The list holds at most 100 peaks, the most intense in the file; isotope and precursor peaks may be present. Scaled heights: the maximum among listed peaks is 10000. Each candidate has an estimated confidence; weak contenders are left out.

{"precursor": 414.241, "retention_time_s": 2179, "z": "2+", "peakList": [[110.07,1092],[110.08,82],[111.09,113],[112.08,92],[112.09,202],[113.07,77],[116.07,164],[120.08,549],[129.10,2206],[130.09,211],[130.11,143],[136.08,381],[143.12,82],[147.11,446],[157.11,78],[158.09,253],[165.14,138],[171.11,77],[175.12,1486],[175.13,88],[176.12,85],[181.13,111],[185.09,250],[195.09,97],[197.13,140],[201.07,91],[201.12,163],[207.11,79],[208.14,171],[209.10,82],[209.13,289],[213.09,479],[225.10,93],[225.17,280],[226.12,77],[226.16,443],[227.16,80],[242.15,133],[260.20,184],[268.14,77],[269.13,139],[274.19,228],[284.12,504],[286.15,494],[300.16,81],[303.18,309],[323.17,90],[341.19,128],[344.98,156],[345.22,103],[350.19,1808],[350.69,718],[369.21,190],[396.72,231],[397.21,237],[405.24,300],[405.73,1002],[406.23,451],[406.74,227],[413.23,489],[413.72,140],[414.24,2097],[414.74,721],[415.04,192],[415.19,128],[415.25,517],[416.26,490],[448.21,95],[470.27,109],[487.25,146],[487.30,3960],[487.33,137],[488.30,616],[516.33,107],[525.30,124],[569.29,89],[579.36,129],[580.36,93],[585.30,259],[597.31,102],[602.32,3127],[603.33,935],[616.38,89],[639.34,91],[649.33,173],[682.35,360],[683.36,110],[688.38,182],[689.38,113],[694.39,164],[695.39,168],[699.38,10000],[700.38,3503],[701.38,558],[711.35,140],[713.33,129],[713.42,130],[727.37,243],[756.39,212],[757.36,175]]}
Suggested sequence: KPDAIQR [99%]
Formula: C35H62N12O11
Calculated mass: 826.4661 Da
Bonds covered: 6 of 6
Species: Dehalobacter restrictus
Peptide ends: one end was not made by the enzyme
Residues whose order the peaks leave open: none
Interpreted peaks: 175.12 is y1, 303.18 is y2, 416.26 is y3, 487.30 is y4, 602.32 is y5, 699.38 is y6, 350.19 is y6^2, 226.16 is b2, 341.19 is b3, 525.30 is b5, 157.11 is y1-18, 158.09 is y1-17, 286.15 is y2-17, 470.27 is y4-17, 585.30 is y5-17, 682.35 is y6-17, 208.14 is b2-18, 209.13 is b2-17, 323.17 is b3-18, 405.24 is precursor-18^2, 405.73 is precursor-17^2, 414.24 is precursor^2, 185.09 is int(PD-28), 213.09 is int(PD), 242.15 is int(IQ), 284.12 is int(PDA), 300.16 is int(DAI), 397.21 is int(PDAI), 112.09 is R-17 immonium, 176.12 is y1 iso1, 227.16 is b2 iso1, 350.69 is y6^2 iso1, 406.23 is precursor-17^2 iso1, 414.74 is precursor^2 iso1, 488.30 is y4 iso1, 603.33 is y5 iso1, 683.36 is y6-17 iso1, 700.38 is y6 iso1, 701.38 is y6 iso2

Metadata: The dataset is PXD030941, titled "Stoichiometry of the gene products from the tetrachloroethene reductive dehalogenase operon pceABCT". The specimen is from Dehalobacter restrictus. Digestion protease: trypsin. The instrument was Orbitrap Exploris 480, and the fragmentation method was HCD.